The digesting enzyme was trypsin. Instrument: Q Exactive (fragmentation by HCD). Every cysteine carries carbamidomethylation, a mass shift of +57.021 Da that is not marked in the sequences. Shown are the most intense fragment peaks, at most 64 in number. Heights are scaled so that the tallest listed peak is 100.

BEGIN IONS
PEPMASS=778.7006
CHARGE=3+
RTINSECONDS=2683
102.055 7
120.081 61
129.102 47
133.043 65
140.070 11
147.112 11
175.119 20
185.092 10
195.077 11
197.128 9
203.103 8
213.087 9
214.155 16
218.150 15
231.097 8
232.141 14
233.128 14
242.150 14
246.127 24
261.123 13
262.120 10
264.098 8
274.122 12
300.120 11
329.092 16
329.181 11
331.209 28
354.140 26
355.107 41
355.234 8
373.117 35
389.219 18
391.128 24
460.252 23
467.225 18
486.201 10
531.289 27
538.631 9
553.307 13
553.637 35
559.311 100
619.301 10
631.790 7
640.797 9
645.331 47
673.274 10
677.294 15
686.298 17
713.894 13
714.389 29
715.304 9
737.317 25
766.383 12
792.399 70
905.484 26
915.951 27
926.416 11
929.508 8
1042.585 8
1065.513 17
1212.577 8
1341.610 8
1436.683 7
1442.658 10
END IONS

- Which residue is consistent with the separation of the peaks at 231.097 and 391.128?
  They sit 160.031 apart, and that matches cysteine (C) with carbamidomethylation (residue mass 160.031).

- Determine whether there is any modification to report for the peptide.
  No.

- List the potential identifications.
  ETCLPYKTEFCIFNAEVGR
P(correct): 0.99

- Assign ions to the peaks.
  792.40 → y7+
133.04 → C(cam) immonium
120.08 → F immonium
645.33 → y6+
373.12 → b3-H2O+
331.21 → y3+
531.29 → y5+
915.95 → y15++
905.48 → y8+
391.13 → b3+
460.25 → y4+
175.12 → y1+
389.22 → int PYK
1065.51 → y9+
232.14 → y2+
486.20 → b4-H2O+
715.30 → b11++
213.09 → b2-H2O+
1212.58 → y10+
203.10 → a2+
231.10 → b2+
102.06 → a1+

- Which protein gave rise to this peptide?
  Complement component C6 (CO6, C0H9G0), residues 796 to 814.

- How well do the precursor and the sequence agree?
  A theoretical m/z of 778.7013 puts the error at -0.9 ppm.

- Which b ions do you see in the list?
  b2, b3 and b11.